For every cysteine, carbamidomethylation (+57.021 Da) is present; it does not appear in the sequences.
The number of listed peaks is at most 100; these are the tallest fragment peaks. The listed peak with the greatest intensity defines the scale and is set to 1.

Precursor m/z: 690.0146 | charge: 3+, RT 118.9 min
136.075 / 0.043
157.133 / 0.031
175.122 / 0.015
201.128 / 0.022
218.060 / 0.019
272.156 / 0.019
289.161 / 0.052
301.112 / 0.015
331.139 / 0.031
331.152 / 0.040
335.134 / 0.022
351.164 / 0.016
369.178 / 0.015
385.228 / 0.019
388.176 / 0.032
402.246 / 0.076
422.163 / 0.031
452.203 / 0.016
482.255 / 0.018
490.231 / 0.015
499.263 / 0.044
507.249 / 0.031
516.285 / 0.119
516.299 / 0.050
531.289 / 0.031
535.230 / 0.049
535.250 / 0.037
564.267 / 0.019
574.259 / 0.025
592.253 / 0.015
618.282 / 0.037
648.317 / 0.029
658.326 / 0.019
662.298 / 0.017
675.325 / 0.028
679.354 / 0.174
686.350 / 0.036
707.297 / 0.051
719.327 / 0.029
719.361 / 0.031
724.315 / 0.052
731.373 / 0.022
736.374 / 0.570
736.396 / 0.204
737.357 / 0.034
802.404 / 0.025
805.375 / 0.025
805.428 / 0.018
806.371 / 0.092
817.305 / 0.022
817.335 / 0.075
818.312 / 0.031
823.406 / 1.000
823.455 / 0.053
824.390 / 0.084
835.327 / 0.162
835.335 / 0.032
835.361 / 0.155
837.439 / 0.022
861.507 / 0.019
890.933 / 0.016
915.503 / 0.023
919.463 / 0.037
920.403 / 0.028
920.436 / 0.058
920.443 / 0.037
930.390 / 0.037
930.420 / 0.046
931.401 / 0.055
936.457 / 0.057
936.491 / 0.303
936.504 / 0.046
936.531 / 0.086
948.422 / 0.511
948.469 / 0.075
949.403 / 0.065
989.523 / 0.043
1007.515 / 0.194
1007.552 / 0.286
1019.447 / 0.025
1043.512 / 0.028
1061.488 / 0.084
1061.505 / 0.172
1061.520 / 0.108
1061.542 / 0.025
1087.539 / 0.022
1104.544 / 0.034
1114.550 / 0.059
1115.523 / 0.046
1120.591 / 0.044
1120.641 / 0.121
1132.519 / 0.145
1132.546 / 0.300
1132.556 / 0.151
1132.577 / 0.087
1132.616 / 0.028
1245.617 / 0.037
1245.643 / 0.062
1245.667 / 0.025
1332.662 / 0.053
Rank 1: CGLGFGDQILAISGYNLNR (very high)
Molecular formula: C90H142N26O28S; Precursor error: +0.6 ppm; Intensity explained: 58%; Source protein: PDZ domain-containing protein (D915_003559, A0A4E0RDX9); Organism: Fasciola hepatica
Fragment matches:
136.075	Y immonium
218.060	b2
289.161	y2
301.112	internal-GDQ
331.139	b3
335.134	internal-GYN
402.246	y3
422.163	internal-SGYN
499.263	y4-NH3
516.285	y4
535.230	b5
592.253	b6
679.354	y5
719.361	y6-NH3
736.374	y6
806.371	y7-NH3
817.335	b8-H2O
818.312	b8-NH3
823.406	y7
835.335	b8
919.463	y8-NH3
930.420	b9-H2O
931.401	b9-NH3
936.491	y8
948.422	b9
989.523	y9-H2O
1007.515	y9
1043.512	b10-H2O
1061.505	b10
1104.544	a11
1114.550	b11-H2O
1115.523	b11-NH3
1120.591	y10
1132.546	b11
1245.617	b12
1332.662	b13

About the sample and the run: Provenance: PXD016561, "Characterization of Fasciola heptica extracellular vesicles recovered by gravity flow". Sample species: Fasciola hepatica. Sample conditions: material: extracellular vesicles from excretory-secretory products; time: adult stage, 5 h culture; extract: gravity flow dialysis isolation. The digestion used trypsin.